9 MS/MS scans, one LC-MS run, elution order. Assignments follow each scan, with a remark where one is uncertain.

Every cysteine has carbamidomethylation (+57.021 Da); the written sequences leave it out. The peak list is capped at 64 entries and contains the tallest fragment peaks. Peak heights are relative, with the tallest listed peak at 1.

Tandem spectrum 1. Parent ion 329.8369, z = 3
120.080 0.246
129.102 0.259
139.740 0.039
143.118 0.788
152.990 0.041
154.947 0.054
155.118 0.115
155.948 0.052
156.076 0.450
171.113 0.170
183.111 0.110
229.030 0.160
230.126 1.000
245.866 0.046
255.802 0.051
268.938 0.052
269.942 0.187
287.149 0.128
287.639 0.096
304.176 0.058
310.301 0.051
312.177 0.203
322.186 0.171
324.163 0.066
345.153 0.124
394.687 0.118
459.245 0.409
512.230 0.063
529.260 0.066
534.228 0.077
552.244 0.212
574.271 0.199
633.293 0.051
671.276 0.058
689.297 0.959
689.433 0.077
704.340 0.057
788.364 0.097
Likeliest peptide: KAVDDFRH (99%)
Precursor mass error: -4.6 ppm | Precursor neutral mass: 986.489 Da | Residues whose order the peaks leave open: K1-A2
Explained peaks: 156.076 [y1], 312.177 [y2], 459.245 [y3], 230.126 [y3^2], 574.271 [y4], 287.639 [y4^2], 689.297 [y5], 345.153 [y5^2], 788.364 [y6], 394.687 [y6^2], 529.260 [b5], 183.111 [b2-NH3], 512.230 [b5-NH3], 324.163 [precursor-NH3^3], 143.118 [internal AV-CO], 171.113 [internal AV], 304.176 [internal FR], 534.228 [internal DDFR], 120.080 [immonium F]

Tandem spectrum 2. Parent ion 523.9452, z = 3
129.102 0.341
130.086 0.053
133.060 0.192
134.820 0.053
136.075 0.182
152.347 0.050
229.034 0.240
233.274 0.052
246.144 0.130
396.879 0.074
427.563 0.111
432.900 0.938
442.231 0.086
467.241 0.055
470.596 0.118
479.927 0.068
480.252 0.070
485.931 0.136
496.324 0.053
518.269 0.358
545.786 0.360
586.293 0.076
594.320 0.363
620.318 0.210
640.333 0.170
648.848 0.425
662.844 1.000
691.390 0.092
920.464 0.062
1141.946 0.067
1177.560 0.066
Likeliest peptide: KRGYDVTRNPHLN (90%)
Precursor mass error: -2.2 ppm | Precursor neutral mass: 1568.814 Da | Residues whose order the peaks leave open: K1-D5, V6-N9
Explained peaks: 133.060 [y1], 246.144 [y2], 480.252 [y4], 620.318 [b5], 545.786 [b9^2], 594.320 [b10^2], 662.844 [b11^2], 467.241 [y8-NH3^2], 518.269 [precursor-NH3^3], 136.075 [immonium Y]

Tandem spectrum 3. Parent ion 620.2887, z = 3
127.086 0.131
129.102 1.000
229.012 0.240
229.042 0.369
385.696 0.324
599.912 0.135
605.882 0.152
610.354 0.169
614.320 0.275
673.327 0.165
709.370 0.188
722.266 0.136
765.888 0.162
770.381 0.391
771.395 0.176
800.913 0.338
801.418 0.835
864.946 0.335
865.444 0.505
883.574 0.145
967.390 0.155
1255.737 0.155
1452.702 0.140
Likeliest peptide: KKDEESGGGSNPFQHLE (60%)
Precursor neutral mass: 1857.844 Da
Explained peaks: 673.327 [y5], 770.381 [y6], 385.696 [y6^2], 129.102 [b2^2]

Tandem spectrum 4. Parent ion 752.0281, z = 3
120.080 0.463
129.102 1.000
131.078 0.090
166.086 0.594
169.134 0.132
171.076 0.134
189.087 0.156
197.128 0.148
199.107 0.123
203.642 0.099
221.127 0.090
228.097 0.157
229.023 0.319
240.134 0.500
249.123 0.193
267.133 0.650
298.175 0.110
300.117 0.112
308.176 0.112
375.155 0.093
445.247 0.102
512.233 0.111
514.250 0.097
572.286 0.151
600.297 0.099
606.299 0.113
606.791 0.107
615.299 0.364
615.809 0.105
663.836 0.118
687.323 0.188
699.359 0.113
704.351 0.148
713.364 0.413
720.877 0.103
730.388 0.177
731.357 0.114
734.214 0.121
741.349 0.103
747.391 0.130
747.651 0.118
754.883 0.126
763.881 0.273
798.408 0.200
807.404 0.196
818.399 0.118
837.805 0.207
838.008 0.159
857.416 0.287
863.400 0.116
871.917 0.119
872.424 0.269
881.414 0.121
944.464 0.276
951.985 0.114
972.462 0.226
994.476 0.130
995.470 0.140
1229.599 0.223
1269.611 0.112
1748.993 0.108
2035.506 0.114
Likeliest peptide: KEPSKSAESPTSPVTSETGSTF (90%)
Precursor mass error: -1.1 ppm | Precursor neutral mass: 2253.062 Da | Residues whose order the peaks leave open: K1-S9, P10-S12, T18-S20
Explained peaks: 166.086 [y1], 267.133 [y2], 512.233 [y5], 944.464 [b9], 1229.599 [b12], 615.299 [b12^2], 663.836 [b13^2], 713.364 [b14^2], 763.881 [b15^2], 807.404 [b16^2], 871.917 [b17^2], 994.476 [b20^2], 249.123 [y2-H2O], 240.134 [b2-H2O], 606.299 [b12-H2O^2], 606.791 [b12-NH3^2], 704.351 [b14-H2O^2], 754.883 [b15-H2O^2], 798.408 [b16-H2O^2], 863.400 [b17-NH3^2], 169.134 [internal PV-CO], 171.076 [internal TS-H2O], 189.087 [internal TS], 197.128 [internal PV], 199.107 [internal PT], 298.175 [internal PVT], 514.250 [internal PVTSE], 600.297 [internal PSKSAE], 120.080 [immonium F]

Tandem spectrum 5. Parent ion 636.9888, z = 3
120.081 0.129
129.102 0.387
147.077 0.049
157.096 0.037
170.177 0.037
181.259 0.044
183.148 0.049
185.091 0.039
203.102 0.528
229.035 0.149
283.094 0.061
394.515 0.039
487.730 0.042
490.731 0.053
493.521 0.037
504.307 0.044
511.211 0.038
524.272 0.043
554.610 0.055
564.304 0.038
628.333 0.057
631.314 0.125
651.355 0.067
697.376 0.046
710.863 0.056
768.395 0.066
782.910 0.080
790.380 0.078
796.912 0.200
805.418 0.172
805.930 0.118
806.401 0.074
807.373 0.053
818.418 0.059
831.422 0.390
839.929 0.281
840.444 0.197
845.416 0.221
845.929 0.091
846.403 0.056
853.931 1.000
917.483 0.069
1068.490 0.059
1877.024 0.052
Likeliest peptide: KLERFQDRVEFSGNPS (90%)
Precursor mass error: -2.3 ppm | Precursor neutral mass: 1907.945 Da | Residues whose order the peaks leave open: K1-D7, R8-E10, F11-S12, P15-S16
Explained peaks: 203.102 [y2], 917.483 [b7], 651.355 [b10^2], 768.395 [b12^2], 796.912 [b13^2], 853.931 [b14^2], 185.091 [y2-H2O], 487.730 [y9-H2O^2], 845.416 [b14-NH3^2], 631.314 [precursor-NH3^3], 120.081 [immonium F]

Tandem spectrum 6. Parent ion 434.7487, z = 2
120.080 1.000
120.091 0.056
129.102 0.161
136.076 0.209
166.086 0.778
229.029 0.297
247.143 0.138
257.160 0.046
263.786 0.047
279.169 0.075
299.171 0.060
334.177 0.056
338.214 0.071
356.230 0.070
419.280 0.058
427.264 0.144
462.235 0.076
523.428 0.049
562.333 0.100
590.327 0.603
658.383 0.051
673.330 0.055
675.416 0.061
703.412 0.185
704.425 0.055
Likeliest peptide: KQVAYIF (95%)
Precursor mass error: -3.0 ppm | Precursor neutral mass: 867.483 Da | Residues whose order the peaks leave open: K1-Q2
Explained peaks: 166.086 [y1], 279.169 [y2], 257.160 [b2], 356.230 [b3], 427.264 [b4], 590.327 [b5], 703.412 [b6], 338.214 [b3-H2O], 562.333 [a5], 675.416 [a6], 299.171 [internal QVA], 334.177 [internal VAY], 462.235 [internal QVAY], 120.080 [immonium F], 136.076 [immonium Y]

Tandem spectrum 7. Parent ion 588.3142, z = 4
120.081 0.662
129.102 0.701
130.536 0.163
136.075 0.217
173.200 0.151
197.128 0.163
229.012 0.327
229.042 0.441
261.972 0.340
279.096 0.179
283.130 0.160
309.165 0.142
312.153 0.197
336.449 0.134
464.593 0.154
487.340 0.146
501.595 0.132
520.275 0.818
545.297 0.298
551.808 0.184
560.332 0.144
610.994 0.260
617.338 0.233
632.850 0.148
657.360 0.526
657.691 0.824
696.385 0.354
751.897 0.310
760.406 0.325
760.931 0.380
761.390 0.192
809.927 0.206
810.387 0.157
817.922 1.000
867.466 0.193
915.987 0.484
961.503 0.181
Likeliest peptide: KDYIPVDQEELRDYVKARL (90%)
Precursor mass error: -2.2 ppm | Precursor neutral mass: 2349.228 Da | Residues whose order the peaks leave open: K1-I4, E9-V15, K16-L19
Explained peaks: 487.340 [y4], 696.385 [y11^2], 464.593 [y11^3], 760.406 [y12^2], 817.922 [y13^2], 867.466 [y14^2], 915.987 [y15^2], 610.994 [y15^3], 520.275 [b4], 617.338 [b5], 309.165 [b5^2], 751.897 [y12-NH3^2], 312.153 [internal PVD], 136.075 [immonium Y]

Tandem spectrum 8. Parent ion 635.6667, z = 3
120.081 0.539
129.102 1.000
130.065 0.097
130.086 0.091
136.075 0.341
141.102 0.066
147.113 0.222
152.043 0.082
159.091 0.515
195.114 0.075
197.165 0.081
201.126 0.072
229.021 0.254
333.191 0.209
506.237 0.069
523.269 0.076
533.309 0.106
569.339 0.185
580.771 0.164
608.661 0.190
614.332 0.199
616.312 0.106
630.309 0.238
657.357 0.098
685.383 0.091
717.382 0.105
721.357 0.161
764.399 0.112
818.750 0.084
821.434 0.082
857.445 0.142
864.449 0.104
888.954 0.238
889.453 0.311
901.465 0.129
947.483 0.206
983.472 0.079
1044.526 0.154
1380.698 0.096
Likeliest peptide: KDEVAARM(ox)NEVISLWK (90%)
Precursor mass error: -2.3 ppm | Precursor neutral mass: 1903.978 Da | Residues whose order the peaks leave open: D2-V4, A5-E10, S13-L14
Explained peaks: 147.113 [y1], 333.191 [y2], 533.309 [y4], 717.382 [y12^2], 888.954 [y15^2], 580.771 [b10^2], 630.309 [b11^2], 129.102 [y1-H2O], 130.086 [y1-NH3], 685.383 [y12-CH4SO^2], 721.357 [b13-H2O^2], 614.332 [precursor-CH4SO^3], 159.091 [immonium W], 889.453 [y15^2 iso1]

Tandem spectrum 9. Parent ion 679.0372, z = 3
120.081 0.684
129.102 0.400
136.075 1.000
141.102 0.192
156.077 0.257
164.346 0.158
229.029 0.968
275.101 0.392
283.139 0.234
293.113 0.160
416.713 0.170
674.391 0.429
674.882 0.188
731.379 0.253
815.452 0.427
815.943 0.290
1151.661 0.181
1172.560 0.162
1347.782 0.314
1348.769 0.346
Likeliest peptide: (ac)-SYIPGQPVTAVVQRVEIH (90%)
Precursor mass error: -0.0 ppm | Precursor neutral mass: 2034.090 Da | Residues whose order the peaks leave open: S1-Y2, P4-Q6, P7-V8, T9-I17
Explained peaks: 156.077 [y1], 1151.661 [y10], 1347.782 [y12], 674.391 [y12^2], 815.452 [y15^2], 293.113 [b2], 275.101 [b2-H2O], 283.139 [internal PGQ], 136.075 [immonium Y]

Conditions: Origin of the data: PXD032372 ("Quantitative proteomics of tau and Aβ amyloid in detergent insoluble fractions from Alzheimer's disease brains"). Species: Homo sapiens. The sample: material: frontal cortex; clinical group: Alzheimer's disease. The digest was prepared with Lys-N. Instrument = Orbitrap Eclipse; fragmentation = HCD.